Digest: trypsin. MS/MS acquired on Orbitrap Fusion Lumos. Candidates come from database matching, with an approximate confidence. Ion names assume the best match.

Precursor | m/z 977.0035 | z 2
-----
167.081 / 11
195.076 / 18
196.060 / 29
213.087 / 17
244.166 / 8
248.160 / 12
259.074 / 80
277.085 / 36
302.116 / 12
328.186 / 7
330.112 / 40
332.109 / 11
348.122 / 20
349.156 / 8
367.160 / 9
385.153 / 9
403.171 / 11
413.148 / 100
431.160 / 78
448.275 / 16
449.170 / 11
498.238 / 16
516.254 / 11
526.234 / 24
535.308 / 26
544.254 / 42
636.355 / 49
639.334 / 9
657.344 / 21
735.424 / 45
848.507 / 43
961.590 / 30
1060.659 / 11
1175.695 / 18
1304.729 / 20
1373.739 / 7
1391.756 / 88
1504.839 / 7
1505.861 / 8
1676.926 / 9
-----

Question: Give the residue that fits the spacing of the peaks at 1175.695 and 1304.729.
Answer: It works out to 129.034, which fits glutamate (E) (residue mass 129.043).

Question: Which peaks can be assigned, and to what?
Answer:
m/z 248.160: y2
m/z 448.275: y4
m/z 535.308: y5
m/z 636.355: y6
m/z 735.424: y7
m/z 848.507: y8
m/z 961.590: y9
m/z 1060.659: y10
m/z 1175.695: y11
m/z 1304.729: y12
m/z 1391.756: y13
m/z 1504.839: y14
m/z 1676.926: y16
m/z 277.085: b2
m/z 348.122: b3
m/z 449.170: b4
m/z 1373.739: y13-18
m/z 213.087: b2-64
m/z 259.074: b2-18
m/z 330.112: b3-18
m/z 431.160: b4-18
m/z 328.186: internal DVI
m/z 332.109: internal SED

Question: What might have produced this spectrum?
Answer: EM(+15.99)ATISEDVIIVTSSLTK, highly likely

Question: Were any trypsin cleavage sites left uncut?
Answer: Zero.

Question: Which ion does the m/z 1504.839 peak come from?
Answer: The m/z 1504.839 peak is y14, meaning the last 14 residues (ISEDVIIVTSSLTK), charge 1+.

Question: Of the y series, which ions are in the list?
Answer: y2, y4, y5, y6, y7, y8, y9, y10, y11, y12, y13, y14 and y16.

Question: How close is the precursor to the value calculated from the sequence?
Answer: The calculated m/z comes out at 977.0085, for an error of -5.1 ppm.